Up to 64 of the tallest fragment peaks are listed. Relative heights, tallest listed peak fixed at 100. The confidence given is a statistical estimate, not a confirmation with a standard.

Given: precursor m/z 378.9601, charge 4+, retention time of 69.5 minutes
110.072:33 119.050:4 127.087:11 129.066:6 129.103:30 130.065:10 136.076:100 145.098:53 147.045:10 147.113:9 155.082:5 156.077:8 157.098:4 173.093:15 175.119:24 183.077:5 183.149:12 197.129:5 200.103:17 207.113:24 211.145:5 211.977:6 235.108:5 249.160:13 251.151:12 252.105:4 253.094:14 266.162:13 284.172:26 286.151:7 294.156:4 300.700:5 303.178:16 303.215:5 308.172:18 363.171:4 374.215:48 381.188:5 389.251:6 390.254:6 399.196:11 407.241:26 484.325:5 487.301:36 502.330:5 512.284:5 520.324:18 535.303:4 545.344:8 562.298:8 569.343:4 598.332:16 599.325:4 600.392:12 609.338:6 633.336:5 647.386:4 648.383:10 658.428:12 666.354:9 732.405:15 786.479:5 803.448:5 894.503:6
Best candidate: TAYLREIGPIDHK (99%)
Monoisotopic mass: 1511.8096 Da; Error: +1.1 ppm; Intensity explained: 43%; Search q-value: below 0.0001; Protein match: Uncharacterized protein (LtaPh_1015100, A0A640KAA9); Location: 117-129; Species: Leishmania tarentolae; Observed mass: 1511.811 Da; Order taken from the database: T1-A2, Y3-R5, E6-I7
Interpreted peaks: {"147.11": "y1", "284.17": "y2", "399.20": "y3", "200.10": "y3++", "512.28": "y4", "609.34": "y5", "666.35": "y6", "173.09": "b2", "303.18": "b5++", "129.10": "y1-H2O", "266.16": "y2-H2O", "381.19": "y3-H2O", "155.08": "b2-H2O", "145.10": "a2", "562.30": "int(YLRE)", "110.07": "imm. H", "136.08": "imm. Y"}

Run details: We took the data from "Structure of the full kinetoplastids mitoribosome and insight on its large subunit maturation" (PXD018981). Organisms in this study: Leishmania tarentolae and Trypanosoma cruzi cruzi. The protease used was trypsin. MS/MS on Q Exactive, fragmentation by HCD.